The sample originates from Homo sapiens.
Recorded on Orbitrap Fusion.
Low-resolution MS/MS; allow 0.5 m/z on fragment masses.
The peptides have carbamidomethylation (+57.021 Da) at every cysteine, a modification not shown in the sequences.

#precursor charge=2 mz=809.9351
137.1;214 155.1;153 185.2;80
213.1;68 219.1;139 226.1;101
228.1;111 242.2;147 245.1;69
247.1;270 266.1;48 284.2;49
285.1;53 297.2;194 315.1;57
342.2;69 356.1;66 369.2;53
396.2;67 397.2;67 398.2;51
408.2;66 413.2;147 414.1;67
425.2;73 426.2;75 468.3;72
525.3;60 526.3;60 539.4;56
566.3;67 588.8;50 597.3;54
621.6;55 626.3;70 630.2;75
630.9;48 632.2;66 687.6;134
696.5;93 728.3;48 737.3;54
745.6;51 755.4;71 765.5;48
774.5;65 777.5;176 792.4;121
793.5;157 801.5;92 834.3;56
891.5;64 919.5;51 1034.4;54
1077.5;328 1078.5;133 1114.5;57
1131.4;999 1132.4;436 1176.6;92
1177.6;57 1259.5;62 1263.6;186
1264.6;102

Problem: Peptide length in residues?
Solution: Residue count: 16.

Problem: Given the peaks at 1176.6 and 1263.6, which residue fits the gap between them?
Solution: The gap amounts to 87.0; the matching residue is serine (S) at residue mass 87.0.

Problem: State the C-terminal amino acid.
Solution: Residue: lysine (K).

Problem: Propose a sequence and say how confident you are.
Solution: AGVQSVGEK[Label:13C(6)15N(2)]ESLEAAK[Label:13C(6)15N(2)]
Reliability: near certain, 99%

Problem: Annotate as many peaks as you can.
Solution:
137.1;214 [y1-H2O] 155.1;153 [y1] 185.2;80 [none]
213.1;68 [none] 219.1;139 [none] 226.1;101 [y2]
228.1;111 [b3] 242.2;147 [none] 245.1;69 [none]
247.1;270 [none] 266.1;48 [none] 284.2;49 [none]
285.1;53 [none] 297.2;194 [y3] 315.1;57 [none]
342.2;69 [none] 356.1;66 [b4] 369.2;53 [none]
396.2;67 [none] 397.2;67 [none] 398.2;51 [none]
408.2;66 [y4-H2O] 413.2;147 [none] 414.1;67 [none]
425.2;73 [b5-H2O] 426.2;75 [none] 468.3;72 [none]
525.3;60 [b6-NH3] 526.3;60 [none] 539.4;56 [none]
566.3;67 [none] 588.8;50 [none] 597.3;54 [none]
621.6;55 [none] 626.3;70 [y6] 630.2;75 [none]
630.9;48 [none] 632.2;66 [none] 687.6;134 [none]
696.5;93 [y13^2] 728.3;48 [b8] 737.3;54 [y7-H2O]
745.6;51 [none] 755.4;71 [y7] 765.5;48 [none]
774.5;65 [y15^2] 777.5;176 [none] 792.4;121 [none]
793.5;157 [none] 801.5;92 [none] 834.3;56 [none]
891.5;64 [y8] 919.5;51 [none] 1034.4;54 [none]
1077.5;328 [y10] 1078.5;133 [y10 isotope] 1114.5;57 [none]
1131.4;999 [none] 1132.4;436 [none] 1176.6;92 [y11]
1177.6;57 [y11 isotope] 1259.5;62 [none] 1263.6;186 [y12]
1264.6;102 [y12 isotope]

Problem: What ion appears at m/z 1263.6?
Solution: m/z 1263.6 is assigned as y12, that is, the last 12 residues (SVGEKESLEAAK), charge 1+.

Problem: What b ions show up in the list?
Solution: b3, b4 and b8.

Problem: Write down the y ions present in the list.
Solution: y1, y2, y3, y6, y7, y8, y10, y11, y12, y13 and y15.

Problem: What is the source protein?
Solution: Zinc finger CCCH domain-containing protein 18 (ZC3H18, Q86VM9), residues 169 to 184.